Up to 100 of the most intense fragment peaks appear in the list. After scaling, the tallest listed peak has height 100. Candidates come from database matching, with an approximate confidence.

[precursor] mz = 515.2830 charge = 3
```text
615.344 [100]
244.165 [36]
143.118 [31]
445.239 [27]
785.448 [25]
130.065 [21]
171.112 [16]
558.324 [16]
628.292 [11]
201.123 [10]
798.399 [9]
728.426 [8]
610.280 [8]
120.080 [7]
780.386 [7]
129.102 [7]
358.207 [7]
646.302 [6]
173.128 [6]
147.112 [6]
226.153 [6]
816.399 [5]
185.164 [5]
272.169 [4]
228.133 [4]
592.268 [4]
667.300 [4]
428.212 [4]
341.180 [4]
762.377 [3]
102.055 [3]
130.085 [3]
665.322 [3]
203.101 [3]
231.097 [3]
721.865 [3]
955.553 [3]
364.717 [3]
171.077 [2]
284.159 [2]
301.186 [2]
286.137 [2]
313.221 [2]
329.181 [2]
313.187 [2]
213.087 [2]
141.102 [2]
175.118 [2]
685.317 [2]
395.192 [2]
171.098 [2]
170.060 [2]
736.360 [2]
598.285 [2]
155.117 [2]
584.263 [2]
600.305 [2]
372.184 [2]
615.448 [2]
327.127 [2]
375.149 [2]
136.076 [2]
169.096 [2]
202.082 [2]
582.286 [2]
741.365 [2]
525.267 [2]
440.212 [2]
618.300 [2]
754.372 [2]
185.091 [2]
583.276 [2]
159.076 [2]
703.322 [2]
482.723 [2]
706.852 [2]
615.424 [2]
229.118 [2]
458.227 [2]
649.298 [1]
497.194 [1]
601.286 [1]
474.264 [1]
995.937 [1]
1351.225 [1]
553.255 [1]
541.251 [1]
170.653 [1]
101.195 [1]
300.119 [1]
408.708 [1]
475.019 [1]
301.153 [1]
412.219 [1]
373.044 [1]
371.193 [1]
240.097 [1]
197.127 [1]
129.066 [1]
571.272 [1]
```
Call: LSTEGTGLGLGLSNPK (99%)
Matched intensity: 70%
Bonds covered: 11 of 15
Source protein: PSII 6.1 kDa protein (AXG93_1054s1240, A0A176WMQ3)
Organism: Marchantia polymorpha
Residues the ladder does not order: L1-S2, T3-T6
Peak identities: 102.06 imm(E) | 129.10 y1-18 | 130.09 y1-17 | 143.12 internal GL-28 | 147.11 y1 | 159.08 internal GT | 171.11 internal GL | 173.13 a2 | 201.12 b2 | 202.08 internal SN | 203.10 internal TE-28 | 213.09 internal TE-18 | 226.15 y2-18 | 228.13 internal GLG | 231.10 internal TE | 244.17 y2 | 284.16 b3-18 | 329.18 internal GTGL | 341.18 y3-17 | 358.21 y3 | 364.72 y7(2+) | 372.18 internal GLSN | 375.15 internal STEG | 412.22 internal LSNP | 428.21 y4-17 | 445.24 y4 | 558.32 y5 | 571.27 b6-18 | 615.34 y6 | 628.29 b7-18 | 646.30 b7 | 728.43 y7 | 785.45 y8 | 798.40 b9-18 | 816.40 b9 | 955.55 y10

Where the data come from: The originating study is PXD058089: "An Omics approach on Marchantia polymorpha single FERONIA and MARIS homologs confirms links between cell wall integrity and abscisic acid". Organism of origin: Marchantia polymorpha. Sample details: run type: fraction series; material: thallus with rhizoids; pooled conditions: Tak-1, Tak-2, Mpfer-1, Mpmri-1; extract: strong cation exchange fractionation; fraction: SCX fraction 5. Digestion: trypsin. Instrument: Q Exactive Plus (fragmentation by HCD).